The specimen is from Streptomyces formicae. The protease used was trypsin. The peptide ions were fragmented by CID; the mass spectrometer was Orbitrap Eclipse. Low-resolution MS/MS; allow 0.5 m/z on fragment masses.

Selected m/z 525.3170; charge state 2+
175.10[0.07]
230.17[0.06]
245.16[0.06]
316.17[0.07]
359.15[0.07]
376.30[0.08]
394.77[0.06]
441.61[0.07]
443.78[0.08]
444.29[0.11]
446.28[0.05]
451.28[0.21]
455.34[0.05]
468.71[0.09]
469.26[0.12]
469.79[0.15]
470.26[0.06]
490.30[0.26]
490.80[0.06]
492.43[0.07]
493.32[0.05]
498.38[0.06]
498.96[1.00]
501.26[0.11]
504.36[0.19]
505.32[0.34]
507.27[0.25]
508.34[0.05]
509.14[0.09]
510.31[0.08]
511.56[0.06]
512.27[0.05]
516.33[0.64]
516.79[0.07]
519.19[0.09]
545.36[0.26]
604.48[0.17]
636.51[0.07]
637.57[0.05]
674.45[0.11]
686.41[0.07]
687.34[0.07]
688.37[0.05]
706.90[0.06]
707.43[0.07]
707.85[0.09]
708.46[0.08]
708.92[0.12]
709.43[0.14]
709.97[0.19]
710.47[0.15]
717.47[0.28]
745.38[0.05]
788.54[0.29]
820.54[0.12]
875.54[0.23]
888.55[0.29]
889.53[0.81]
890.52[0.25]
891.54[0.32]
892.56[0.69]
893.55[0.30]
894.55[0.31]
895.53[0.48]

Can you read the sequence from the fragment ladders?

The 2+ precursor ion, m/z 525.3170, has neutral mass 1048.619 Da.

In the y series, reading runs from the C-terminus and begins at water plus a proton (19.018):
y1 175.10: +156.08 = R
y(n) 446.28: +271.18 = maybe D + R; order not shown
y(n) 545.36: +99.08 = V
y(n) 674.45: +129.09 = E
Difference between MH+ and the last y ion: 375.18 = A with the terminal +304.21

With a proton (1.007) as the starting point, the b ladder from the N-terminus reads:
b1 376.30: +375.29 = A with the terminal +304.21
b2 505.32: +129.02 = E
b3 604.48: +99.16 = V
b4 717.47: +112.99 = L/I
b5 788.54: +71.07 = A
b6 875.54: +87.00 = S
Between the last b ion and the whole peptide (MH+ - H2O): 156.08 = R

With a calculated mass of 1048.620 Da, [TMTpro]-AEVLASR is the matched peptide. Telling L from I takes more than these masses.

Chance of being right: 99%
Peaks accounted for: 175.10 (y1+), 245.16 (y2-NH3+), 316.17 (y3-NH3+), 376.30 (b1+), 446.28 (y4+), 505.32 (b2+), 516.33 (precursor-H2O++), 545.36 (y5+), 604.48 (b3+), 674.45 (y6+), 717.47 (b4+), 788.54 (b5+), 875.54 (b6+)